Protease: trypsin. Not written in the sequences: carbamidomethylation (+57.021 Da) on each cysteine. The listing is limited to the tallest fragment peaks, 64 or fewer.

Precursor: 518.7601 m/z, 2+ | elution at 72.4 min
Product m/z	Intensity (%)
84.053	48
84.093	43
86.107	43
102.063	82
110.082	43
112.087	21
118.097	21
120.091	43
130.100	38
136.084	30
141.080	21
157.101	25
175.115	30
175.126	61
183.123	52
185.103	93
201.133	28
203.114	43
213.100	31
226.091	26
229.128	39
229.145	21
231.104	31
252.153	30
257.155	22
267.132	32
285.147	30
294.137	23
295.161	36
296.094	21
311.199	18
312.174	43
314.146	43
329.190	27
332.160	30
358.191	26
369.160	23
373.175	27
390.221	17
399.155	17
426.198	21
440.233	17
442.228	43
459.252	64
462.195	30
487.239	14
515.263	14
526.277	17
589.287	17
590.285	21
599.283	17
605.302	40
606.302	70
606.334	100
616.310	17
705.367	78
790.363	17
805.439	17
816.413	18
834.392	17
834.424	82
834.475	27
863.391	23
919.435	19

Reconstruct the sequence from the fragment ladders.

Converting the precursor at m/z 518.7601 (2+) to neutral mass gives 1035.506 Da.

In the y series, reading runs from the C-terminus and begins at water plus a proton (19.018):
y1 175.115: +156.097 = R
y2 312.174: +137.059 = H
y3 459.252: +147.078 = F
y4 606.302: +147.050 = F
y5 705.367: +99.065 = V
y6 834.424: +129.057 = E
MH+ exceeds the last y ion by 202.09, corresponding to perhaps A + M, or T + T (order unknown)

Result: [202.09]EVFFHR, incomplete where a mass is shown.

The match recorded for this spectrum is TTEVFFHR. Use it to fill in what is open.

202.09: TT, 202.095 by calculation
Total: 1035.514 Da calculated, 1035.506 Da from the precursor.

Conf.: 99%
Annotation: 112.087 immonium R-NH3 | 175.115 y1 | 312.174 y2 | 442.228 y3-NH3 | 459.252 y3 | 589.287 y4-NH3 | 606.302 y4 | 705.367 y5 | 816.413 y6-H2O | 834.424 y6